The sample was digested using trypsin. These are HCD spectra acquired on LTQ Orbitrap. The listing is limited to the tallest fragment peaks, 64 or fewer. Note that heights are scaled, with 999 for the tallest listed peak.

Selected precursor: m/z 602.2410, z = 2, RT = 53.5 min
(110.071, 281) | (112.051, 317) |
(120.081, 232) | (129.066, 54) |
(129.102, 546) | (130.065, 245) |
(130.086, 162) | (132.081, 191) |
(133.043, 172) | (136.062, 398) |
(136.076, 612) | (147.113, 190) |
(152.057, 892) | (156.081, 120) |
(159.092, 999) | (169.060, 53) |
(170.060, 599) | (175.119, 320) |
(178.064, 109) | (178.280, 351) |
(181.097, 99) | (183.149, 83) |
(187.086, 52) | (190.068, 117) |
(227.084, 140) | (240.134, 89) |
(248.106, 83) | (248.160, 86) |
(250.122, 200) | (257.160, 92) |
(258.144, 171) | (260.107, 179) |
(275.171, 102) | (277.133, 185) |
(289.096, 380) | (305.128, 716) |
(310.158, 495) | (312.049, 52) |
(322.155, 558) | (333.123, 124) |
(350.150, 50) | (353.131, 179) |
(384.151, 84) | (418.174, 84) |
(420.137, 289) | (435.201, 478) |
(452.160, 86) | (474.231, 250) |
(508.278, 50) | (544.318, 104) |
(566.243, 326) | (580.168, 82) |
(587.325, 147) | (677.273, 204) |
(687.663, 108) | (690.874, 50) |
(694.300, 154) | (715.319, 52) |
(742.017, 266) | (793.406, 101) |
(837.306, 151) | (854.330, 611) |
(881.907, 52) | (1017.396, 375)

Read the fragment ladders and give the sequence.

The 2+ precursor at m/z 602.2410 corresponds to a neutral mass of 1202.467 Da.

The y ions, taken from the C-terminus, build up from water plus a proton (19.018):
y1 147.113: +128.095 = K
y2 275.171: +128.058 = Q
y3 435.201: +160.030 = C(+57.02)
y4 566.243: +131.042 = M
y5 694.300: +128.057 = Q
y6 854.330: +160.030 = C(+57.02)
y7 1017.396: +163.066 = Y
From the final y ion to the whole peptide (MH+): 186.08 = W

The peptide in the match is WYC(cam)QMC(cam)QK, at 1202.467 Da by calculation.

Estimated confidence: almost certain, 99%
Matched peaks: 159.09 is W immonium, 136.08 is Y immonium, 854.33 is y6, 322.16 is a2, 129.10 is y1-18, 435.20 is y3, 1017.40 is y7, 566.24 is y4, 420.14 is int. C(cam)QM, 677.27 is y5-17, 147.11 is y1, 133.04 is C(cam) immonium, 258.14 is y2-17, 130.09 is y1-17, 694.30 is y5, 837.31 is y6-17, 275.17 is y2, 257.16 is y2-18, 452.16 is int. YC(cam)Q, 418.17 is y3-17, 580.17 is int. C(cam)QMC(cam), 350.15 is b2